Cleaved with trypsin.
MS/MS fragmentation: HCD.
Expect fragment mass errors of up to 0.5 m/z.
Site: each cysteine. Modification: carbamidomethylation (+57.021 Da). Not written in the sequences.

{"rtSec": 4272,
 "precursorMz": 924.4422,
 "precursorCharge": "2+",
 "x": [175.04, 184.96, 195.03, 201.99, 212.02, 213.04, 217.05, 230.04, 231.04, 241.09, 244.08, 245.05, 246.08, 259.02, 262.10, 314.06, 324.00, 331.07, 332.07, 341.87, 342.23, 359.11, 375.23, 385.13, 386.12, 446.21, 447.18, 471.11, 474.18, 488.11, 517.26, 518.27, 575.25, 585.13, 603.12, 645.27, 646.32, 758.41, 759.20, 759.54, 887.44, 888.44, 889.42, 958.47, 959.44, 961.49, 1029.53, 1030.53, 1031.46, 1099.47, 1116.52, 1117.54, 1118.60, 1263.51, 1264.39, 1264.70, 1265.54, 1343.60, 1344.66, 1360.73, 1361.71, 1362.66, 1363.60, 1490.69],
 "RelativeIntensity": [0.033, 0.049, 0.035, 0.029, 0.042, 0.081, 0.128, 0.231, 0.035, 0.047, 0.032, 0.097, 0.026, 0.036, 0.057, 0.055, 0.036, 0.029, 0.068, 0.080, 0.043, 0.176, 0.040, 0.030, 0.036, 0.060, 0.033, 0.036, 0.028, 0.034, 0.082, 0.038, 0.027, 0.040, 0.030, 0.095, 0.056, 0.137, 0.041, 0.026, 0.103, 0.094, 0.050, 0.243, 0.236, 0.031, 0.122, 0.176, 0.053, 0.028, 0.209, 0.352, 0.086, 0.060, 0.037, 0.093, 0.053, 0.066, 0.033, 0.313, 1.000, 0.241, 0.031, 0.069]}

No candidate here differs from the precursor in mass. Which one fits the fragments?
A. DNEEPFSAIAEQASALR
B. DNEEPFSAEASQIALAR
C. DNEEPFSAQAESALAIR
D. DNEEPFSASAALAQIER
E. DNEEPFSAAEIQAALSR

The answer is E. Matched b and y ions stand at 13 for A, 12 for B, 11 for C, 10 for D and 18 for E.

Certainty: firm
What each peak is:
175.04  y1
201.99  a2
212.02  b2-H2O
213.04  b2-NH3
230.04  b2
244.08  y2-H2O
245.05  y2-NH3
262.10  y2
331.07  a3
359.11  b3
375.23  y3
446.21  y4
471.11  b4-NH3
488.11  b4
517.26  y5
518.27  y5 M+1
585.13  b5
645.27  y6
758.41  y7
887.44  y8
958.47  y9
961.49  b9
1029.53  y10
1099.47  y11-NH3
1116.52  y11
1263.51  y12
1264.39  y12 M+1
1343.60  y13-NH3
1344.66  y13-NH3 M+1
1360.73  y13